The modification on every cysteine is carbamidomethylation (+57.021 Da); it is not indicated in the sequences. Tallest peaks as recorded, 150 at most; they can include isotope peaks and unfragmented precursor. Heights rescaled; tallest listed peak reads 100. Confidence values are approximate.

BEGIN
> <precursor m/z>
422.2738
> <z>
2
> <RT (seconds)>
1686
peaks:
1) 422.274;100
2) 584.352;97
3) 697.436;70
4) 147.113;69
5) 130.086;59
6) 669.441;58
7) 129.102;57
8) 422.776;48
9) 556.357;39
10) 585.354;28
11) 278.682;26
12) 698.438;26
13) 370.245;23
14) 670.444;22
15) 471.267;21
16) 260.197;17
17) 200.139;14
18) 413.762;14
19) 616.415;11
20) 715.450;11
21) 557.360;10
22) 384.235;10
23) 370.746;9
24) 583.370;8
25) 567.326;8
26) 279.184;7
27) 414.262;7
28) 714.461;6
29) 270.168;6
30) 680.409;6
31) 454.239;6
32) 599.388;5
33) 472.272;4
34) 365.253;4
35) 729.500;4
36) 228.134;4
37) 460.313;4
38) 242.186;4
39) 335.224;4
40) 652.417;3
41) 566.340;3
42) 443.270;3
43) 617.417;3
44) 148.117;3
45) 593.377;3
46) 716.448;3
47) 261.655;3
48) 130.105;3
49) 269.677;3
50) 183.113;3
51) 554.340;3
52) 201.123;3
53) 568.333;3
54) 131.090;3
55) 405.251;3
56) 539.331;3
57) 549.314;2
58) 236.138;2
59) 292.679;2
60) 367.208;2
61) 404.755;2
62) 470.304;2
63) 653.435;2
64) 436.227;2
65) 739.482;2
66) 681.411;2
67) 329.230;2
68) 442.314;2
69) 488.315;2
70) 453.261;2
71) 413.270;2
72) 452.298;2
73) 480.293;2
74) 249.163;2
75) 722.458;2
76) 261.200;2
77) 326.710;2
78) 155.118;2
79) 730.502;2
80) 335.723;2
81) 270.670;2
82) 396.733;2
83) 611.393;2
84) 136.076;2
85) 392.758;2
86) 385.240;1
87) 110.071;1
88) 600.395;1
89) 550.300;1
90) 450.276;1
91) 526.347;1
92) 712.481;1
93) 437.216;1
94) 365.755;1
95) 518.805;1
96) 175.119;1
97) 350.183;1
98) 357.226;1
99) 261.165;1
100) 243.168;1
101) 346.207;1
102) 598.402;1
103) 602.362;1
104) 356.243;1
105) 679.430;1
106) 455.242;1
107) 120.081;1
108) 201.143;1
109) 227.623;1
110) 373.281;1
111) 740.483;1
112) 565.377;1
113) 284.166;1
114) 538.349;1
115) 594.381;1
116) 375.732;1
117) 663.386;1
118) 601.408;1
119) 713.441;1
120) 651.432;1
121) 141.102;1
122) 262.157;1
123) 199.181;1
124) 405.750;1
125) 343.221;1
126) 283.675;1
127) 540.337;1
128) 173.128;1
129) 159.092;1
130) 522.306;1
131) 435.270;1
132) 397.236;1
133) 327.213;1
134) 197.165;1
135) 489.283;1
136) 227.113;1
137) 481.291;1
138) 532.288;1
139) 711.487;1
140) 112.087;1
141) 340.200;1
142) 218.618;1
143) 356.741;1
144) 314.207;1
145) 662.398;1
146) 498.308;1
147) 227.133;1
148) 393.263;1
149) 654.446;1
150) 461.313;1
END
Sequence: NLRSLLK (very high)
Mods: none
Molecular formula: C37H70N12O10
Error: -0.9 ppm
Share of listed intensity explained: 81%
Bonds covered: 6 of 6
Residues the ladder does not order: none
Peaks accounted for: prec^2 = 422.274, b5 = 584.352, b6 = 697.436, y1 = 147.113, y1-NH3 = 130.086, a6 = 669.441, y1-H2O = 129.102, prec^2 iso1 = 422.776, a5 = 556.357, b5 iso1 = 585.354, b6 iso1 = 698.438, a6 iso1 = 670.444, b4 = 471.267, y2 = 260.197, a2 = 200.139, prec-NH3^2 = 413.762, y5 = 616.415, a5 iso1 = 557.360, b3 = 384.235, b5-NH3 = 567.326, prec-NH3^2 iso1 = 414.262, b6-NH3 = 680.409, b4-NH3 = 454.239, y5-NH3 = 599.388, b4 iso1 = 472.272, y6^2 = 365.253, y6 = 729.500, b2 = 228.134, y4 = 460.313, y2-H2O = 242.186, b5-H2O = 566.340, a4 = 443.270, y5 iso1 = 617.417, y1 iso1 = 148.117, y1-H2O iso1 = 130.105, SL-H2O internal = 183.113, SL internal = 201.123, b5-NH3 iso1 = 568.333, y1-NH3 iso1 = 131.090, b4^2 = 236.138, b5^2 = 292.679, b3-NH3 = 367.208, b6-NH3 iso1 = 681.411, b4-H2O = 453.261, prec-H2O^2 = 413.270, y2 iso1 = 261.200, y6 iso1 = 730.502, b3 iso1 = 385.240, y5-NH3 iso1 = 600.395, y6^2 iso1 = 365.755, LRS internal = 357.226, y2-NH3 = 243.168, y5-H2O = 598.402, a3 = 356.243, b6-H2O = 679.430, b4-NH3 iso1 = 455.242, a2 iso1 = 201.143, b4-NH3^2 = 227.623, y3 = 373.281, b5-NH3^2 = 284.166, b5-H2O^2 = 283.675, SL-CO internal = 173.128, y6-H2O = 711.487, immonium R-NH3 = 112.087, SLL internal = 314.207, b4-H2O^2 = 227.133, y4 iso1 = 461.313

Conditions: Conditions of this sample: run type: standard. Dissociation method: HCD. Material: synthetic peptides.